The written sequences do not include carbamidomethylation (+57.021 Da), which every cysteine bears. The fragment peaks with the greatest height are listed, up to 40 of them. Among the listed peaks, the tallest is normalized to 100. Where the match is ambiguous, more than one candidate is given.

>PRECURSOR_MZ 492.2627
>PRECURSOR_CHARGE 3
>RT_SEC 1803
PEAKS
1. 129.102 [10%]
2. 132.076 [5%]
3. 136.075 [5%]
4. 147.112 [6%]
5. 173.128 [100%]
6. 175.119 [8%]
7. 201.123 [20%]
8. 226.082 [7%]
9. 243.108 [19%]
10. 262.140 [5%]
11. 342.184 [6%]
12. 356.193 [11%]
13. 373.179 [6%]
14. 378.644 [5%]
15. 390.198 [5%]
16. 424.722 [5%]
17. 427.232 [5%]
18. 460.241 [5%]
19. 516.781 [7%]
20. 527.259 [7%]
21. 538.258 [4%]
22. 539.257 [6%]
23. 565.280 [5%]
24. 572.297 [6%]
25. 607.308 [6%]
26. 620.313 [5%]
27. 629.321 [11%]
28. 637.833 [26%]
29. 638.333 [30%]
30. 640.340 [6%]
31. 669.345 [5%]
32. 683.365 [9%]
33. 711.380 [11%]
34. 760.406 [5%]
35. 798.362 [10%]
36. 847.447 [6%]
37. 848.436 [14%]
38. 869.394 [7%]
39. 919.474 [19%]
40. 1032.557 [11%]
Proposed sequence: TVNQLAHALHQDK, 99%
Mods: none | Elemental formula: C63H103N21O20 | Calculated mass: 1473.7688 Da | Share of listed intensity explained: 76% | Bonds covered: 10 of 12 | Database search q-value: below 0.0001 | Neutral mass: 1473.766 Da | Order not fixed by the main ion series: T1-V2, N3-Q4
Matched peaks:
147.112  y1
262.140  y2
390.198  y3
527.259  y4
640.340  y5
711.380  y6
356.193  y6^2+
848.436  y7
424.722  y7^2+
919.474  y8
460.241  y8^2+
1032.557  y9
516.781  y9^2+
637.833  y11^2+
201.123  b2
129.102  y1-H2O
572.297  y10-NH3^2+
629.321  y11-NH3^2+
173.128  a2
243.108  int. NQ
427.232  int. NQLA
638.333  y11^2+ isotope

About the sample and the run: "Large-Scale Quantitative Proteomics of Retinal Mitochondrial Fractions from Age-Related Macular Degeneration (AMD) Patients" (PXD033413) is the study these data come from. Organism: Homo sapiens. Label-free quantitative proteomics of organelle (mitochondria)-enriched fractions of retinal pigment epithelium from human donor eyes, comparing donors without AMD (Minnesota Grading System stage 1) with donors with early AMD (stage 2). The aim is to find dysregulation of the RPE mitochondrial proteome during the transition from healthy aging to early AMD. Recorded for this sample: material: retinal pigment epithelium, organelle-enriched fraction; clinical group: early AMD (Minnesota Grading System stage 2). The digesting enzyme was trypsin. MS used: Orbitrap Fusion Lumos.